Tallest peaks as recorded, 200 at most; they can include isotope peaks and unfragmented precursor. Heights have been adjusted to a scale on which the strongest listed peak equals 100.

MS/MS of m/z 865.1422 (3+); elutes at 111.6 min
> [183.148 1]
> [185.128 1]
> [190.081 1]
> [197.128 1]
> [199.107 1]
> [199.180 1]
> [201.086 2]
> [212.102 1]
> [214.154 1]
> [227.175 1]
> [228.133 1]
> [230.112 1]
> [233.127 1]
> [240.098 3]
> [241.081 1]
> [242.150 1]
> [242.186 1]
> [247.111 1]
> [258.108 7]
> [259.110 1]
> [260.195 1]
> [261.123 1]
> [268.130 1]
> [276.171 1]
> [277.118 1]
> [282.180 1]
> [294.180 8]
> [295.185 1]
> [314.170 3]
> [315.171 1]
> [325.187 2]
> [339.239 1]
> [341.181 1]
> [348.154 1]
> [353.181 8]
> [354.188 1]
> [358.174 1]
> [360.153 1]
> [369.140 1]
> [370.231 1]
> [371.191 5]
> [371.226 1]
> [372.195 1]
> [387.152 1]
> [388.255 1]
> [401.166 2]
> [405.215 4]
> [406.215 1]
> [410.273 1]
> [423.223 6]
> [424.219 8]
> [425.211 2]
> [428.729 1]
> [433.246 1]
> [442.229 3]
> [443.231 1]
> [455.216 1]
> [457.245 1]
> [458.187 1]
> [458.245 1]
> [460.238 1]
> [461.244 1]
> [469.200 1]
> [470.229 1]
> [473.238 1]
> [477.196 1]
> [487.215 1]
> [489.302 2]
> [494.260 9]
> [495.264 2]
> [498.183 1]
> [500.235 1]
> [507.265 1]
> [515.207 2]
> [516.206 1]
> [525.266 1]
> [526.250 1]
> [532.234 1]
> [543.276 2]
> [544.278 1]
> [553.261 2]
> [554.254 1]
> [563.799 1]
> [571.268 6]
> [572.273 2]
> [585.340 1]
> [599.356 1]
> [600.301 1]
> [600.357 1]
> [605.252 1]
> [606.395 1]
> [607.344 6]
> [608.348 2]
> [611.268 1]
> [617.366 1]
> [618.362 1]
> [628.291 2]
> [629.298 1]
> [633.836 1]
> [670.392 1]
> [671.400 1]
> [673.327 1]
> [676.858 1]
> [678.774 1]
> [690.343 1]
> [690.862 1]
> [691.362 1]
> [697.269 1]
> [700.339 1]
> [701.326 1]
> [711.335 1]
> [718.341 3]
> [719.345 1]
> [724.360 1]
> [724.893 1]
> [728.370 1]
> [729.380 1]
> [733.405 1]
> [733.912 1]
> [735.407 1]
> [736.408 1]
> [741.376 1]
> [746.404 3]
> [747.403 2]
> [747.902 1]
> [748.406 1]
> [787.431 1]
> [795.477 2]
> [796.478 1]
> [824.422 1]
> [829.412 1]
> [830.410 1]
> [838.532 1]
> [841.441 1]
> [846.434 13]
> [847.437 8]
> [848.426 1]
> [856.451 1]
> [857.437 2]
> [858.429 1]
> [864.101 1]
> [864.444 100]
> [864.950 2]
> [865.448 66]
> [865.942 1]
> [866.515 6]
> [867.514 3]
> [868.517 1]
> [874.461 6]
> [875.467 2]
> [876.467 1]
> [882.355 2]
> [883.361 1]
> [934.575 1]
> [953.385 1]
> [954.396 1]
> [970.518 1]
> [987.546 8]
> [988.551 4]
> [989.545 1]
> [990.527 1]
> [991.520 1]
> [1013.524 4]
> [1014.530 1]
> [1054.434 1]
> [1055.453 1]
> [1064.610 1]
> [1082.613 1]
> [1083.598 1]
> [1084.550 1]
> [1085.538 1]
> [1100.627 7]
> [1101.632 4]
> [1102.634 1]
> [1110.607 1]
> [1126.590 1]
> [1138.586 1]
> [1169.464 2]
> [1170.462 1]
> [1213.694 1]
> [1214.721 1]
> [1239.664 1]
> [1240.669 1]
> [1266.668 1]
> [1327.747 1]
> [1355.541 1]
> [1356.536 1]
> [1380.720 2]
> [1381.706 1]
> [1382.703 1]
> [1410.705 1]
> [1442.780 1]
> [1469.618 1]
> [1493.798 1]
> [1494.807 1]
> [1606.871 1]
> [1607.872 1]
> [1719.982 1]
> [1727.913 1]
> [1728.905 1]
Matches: {"APLKPYPVPTSDNILIQEQTQLK": "99%"}
Modifications: none | Monoisotopic mass: 2592.4163 Da | Cleavages seen: 16 of 22 | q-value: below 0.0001 | Source protein: Isoleucine--tRNA ligase, cytoplasmic (Iars1, Q8BU30) | Residues: 1039-1061 | Neutral mass: 2592.405 Da | Order taken from the database: A1-L3, P5-Y6, P7-V8, P9-T10, L22-K23
Peak labels: 197.128 -> b4-NH3++; 242.186 -> y2-H2O; 260.195 -> y2; 282.180 -> b3; 294.180 -> PVP internal; 295.185 -> PVP internal 13C; 339.239 -> PLK internal; 353.181 -> IQE-H2O internal; 354.188 -> IQE-H2O internal 13C; 358.174 -> PYP internal; 371.191 -> IQE internal; 371.226 -> y3-NH3; 372.195 -> IQE internal 13C; 388.255 -> y3; 401.166 -> PTSD internal; 410.273 -> b4; 428.729 -> y7-H2O++; 457.245 -> PYPV internal; 458.245 -> PYPV internal 13C; 487.215 -> QEQT internal; 489.302 -> y4; 515.207 -> PTSDN internal; 516.206 -> PTSDN internal 13C; 599.356 -> y5-H2O; 600.357 -> y5-H2O 13C; 617.366 -> y5; 628.291 -> PTSDNI internal; 629.298 -> PTSDNI internal 13C; 633.836 -> b12++; 670.392 -> b6; 671.400 -> b6 13C; 690.862 -> b13++; 691.362 -> b13++ 13C; 746.404 -> y6; 747.403 -> y6 13C; 748.406 -> y6 13C2; 856.451 -> y7-H2O; 857.437 -> y7-NH3; 874.461 -> y7; 875.467 -> y7 13C; 876.467 -> y7 13C2; 970.518 -> y8-NH3; 987.546 -> y8; 988.551 -> y8 13C; 1064.610 -> b10; 1082.613 -> y9-H2O; 1083.598 -> y9-NH3; 1100.627 -> y9; 1101.632 -> y9 13C; 1102.634 -> y9 13C2; 1213.694 -> y10; 1266.668 -> b12; 1327.747 -> y11; 1380.720 -> b13; 1442.780 -> y12; 1493.798 -> b14; 1494.807 -> b14 13C; 1606.871 -> b15; 1719.982 -> b16; 1727.913 -> y15; 1728.905 -> y15 13C

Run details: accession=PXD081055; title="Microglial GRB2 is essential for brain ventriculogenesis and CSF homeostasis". Sample source (organism): Mus musculus. Sample conditions: material: whole brain; genotype: wild type (Grb2 fl/fl control). Proteins were proteolysed with trypsin. The peptide ions were fragmented by HCD; the mass spectrometer was Q Exactive Plus.